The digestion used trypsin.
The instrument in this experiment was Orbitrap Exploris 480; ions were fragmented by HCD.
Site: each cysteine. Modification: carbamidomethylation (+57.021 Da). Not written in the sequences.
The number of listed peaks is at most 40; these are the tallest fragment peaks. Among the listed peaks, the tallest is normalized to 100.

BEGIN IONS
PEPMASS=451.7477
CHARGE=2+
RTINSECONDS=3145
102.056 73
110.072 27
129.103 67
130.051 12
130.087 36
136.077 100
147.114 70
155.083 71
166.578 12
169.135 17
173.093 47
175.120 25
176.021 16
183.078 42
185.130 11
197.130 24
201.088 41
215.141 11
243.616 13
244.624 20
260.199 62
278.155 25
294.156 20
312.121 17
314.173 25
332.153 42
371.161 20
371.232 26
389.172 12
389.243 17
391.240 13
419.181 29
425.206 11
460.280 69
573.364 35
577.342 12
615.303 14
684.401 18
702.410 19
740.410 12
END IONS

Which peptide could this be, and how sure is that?
EAELAELK (near certain, 99%)

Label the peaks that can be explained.
102.056 a1; 129.103 y1-H2O; 130.087 y1-NH3; 147.114 y1; 173.093 a2; 183.078 b2-H2O; 185.130 LA internal; 201.088 b2; 260.199 y2; 312.121 b3-H2O; 314.173 AEL internal; 371.232 y3-H2O; 389.243 y3; 425.206 b4-H2O; 460.280 y4; 573.364 y5; 684.401 y6-H2O; 702.410 y6

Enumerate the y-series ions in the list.
y1, y2, y3, y4, y5 and y6.